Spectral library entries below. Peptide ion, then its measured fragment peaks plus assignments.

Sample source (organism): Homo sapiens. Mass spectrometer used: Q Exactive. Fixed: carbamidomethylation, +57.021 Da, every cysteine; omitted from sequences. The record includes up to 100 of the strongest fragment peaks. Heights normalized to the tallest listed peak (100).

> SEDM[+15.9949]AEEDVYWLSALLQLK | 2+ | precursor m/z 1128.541
159.091 | 5% immonium W
182.044 | 10%
189.086 | 6% a2
191.084 | 4% int M[+15.9949]A-CO
216.096 | 4%
217.081 | 11% b2
219.079 | 5% int M[+15.9949]A
227.173 | 4% int LL
234.083 | 5%
237.088 | 4%
242.148 | 8% int LQ
260.197 | 19% y2
263.068 | 34% int DM[+15.9949]
319.185 | 4%
332.108 | 43% b3
334.105 | 19% int DM[+15.9949]A
348.122 | 8% int M[+15.9949]AE
350.149 | 4% int YW
355.233 | 7% int LLQ
370.244 | 21% y3-H2O
371.228 | 18% y3-NH3
374.102 | 11% int EDM[+15.9949]-H2O
385.245 | 9% int LSAL
388.254 | 35% y3
389.252 | 4% y3 M+1
392.109 | 4% int EDM[+15.9949]
402.094 | 5%
420.106 | 5%
425.114 | 9%
445.145 | 8%
447.162 | 4%
458.189 | 5%
461.138 | 8%
463.150 | 15% int EDM[+15.9949]A
468.167 | 5%
479.142 | 28% b4
486.181 | 22% b5-CH4SO
496.153 | 6%
501.337 | 46% y4
505.159 | 5%
514.160 | 7%
522.186 | 14% a5
532.170 | 13% b5-H2O
550.177 | 23% b5
573.635 | 4%
574.179 | 8%
592.190 | 9%
597.210 | 8%
612.343 | 4%
614.422 | 32% y5
615.223 | 21% b6-CH4SO
626.384 | 5%
634.210 | 5%
643.207 | 6%
651.228 | 5% a6
661.212 | 13% b6-H2O
679.220 | 25% b6
685.461 | 24% y6
707.215 | 7%
726.259 | 5%
744.262 | 9% b7-CH4SO
772.489 | 78% y7
790.257 | 12% b7-H2O
808.263 | 9% b7
841.292 | 6%
847.454 | 5%
885.575 | 48% y8
905.287 | 10% b8-H2O
923.289 | 19% b8
958.360 | 9% b9-CH4SO
962.594 | 7%
969.339 | 5%
1004.353 | 13% b9-H2O
1022.364 | 11% b9
1071.652 | 63% y9
1077.548 | 6%
1097.037 | 7%
1103.421 | 5%
1185.421 | 8% b10
1234.716 | 100% y10
1333.783 | 25% y11
1353.478 | 5% b11-H2O
1448.804 | 34% y12
1559.840 | 7% y13-H2O
1577.859 | 43% y13
1689.874 | 5% y14-NH3
1706.895 | 30% y14
1777.940 | 25% y15
Estimated confidence: firm

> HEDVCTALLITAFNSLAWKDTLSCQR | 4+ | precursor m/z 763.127
215.138 | 5% int IT
227.175 | 9% int LL
233.465 | 4%
262.119 | 8% int FN
272.158 | 4% int SLA
310.212 | 11%
317.135 | 17%
326.140 | 12%
348.643 | 4%
350.153 | 4%
362.640 | 7% b6-H2O²⁺
371.644 | 6% b6²⁺
382.136 | 7% b3
398.157 | 43% b7-H2O²⁺
407.162 | 22% b7²⁺
414.163 | 5%
420.188 | 5% int AFNS
456.761 | 4%
463.208 | 10% y3
463.703 | 25% b8²⁺
481.201 | 11% b4
520.249 | 15% b9²⁺
521.245 | 12%
550.239 | 18% y4
576.784 | 6% b10²⁺
597.291 | 6% y9²⁺
618.306 | 11% b11-H2O²⁺
632.814 | 9% y10²⁺
634.320 | 11%
643.320 | 5%
663.326 | 6% y5
688.332 | 8%
689.349 | 12% y11²⁺
690.364 | 5%
691.336 | 5%
724.274 | 13% b6-H2O
732.865 | 9% y12²⁺
742.282 | 16% b6
748.419 | 7%
785.330 | 5% a7
789.889 | 17% y13²⁺
795.308 | 11% b7-H2O
813.317 | 81% b7
855.417 | 6%
863.419 | 56% y14²⁺
879.397 | 32% y7
898.415 | 9% a8
898.940 | 47% y15²⁺
919.467 | 16%
920.475 | 20%
926.401 | 98% b8
940.465 | 6% y16-H2O²⁺
940.949 | 11% y16-NH3²⁺
949.462 | 100% y16²⁺
954.436 | 6%
964.471 | 5%
997.004 | 6% y17-H2O²⁺
1006.004 | 52% y17²⁺
1008.485 | 17%
1032.543 | 8%
1033.547 | 19%
1039.481 | 43% b9
1062.548 | 19% y18²⁺
1063.033 | 20% y18²⁺ M+1
1079.660 | 6%
1119.076 | 8% y19²⁺
1193.574 | 34% y9
1264.600 | 31% y10
1352.784 | 5%
1377.676 | 7% y11
1768.345 | 5%
3077.478 | 6%
Estimated confidence: firm